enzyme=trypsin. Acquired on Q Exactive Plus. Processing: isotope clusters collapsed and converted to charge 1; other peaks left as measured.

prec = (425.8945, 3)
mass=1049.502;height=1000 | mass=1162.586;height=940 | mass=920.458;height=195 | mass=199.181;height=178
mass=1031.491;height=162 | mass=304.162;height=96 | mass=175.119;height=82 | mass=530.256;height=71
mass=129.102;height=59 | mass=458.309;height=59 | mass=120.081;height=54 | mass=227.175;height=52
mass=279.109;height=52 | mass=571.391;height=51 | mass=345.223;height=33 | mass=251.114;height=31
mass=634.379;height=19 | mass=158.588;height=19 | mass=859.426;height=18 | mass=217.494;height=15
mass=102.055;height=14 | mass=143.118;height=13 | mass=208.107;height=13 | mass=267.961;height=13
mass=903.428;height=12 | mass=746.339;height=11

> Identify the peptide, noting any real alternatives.
- ILESFRPEER 0.99

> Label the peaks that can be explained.
- 175.119: y1
- 304.162: y2
- 530.256: y4
- 920.458: y7
- 1049.502: y8
- 1162.586: y9
- 227.175: b2
- 903.428: y7-NH3
- 1031.491: y8-H2O
- 199.181: a2
- 102.055: Imm-E
- 120.081: Imm-F

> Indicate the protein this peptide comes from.
Beta-lactamase (blaTEM-1, Q4AE67), residues 54 to 63.

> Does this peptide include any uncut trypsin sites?
None present.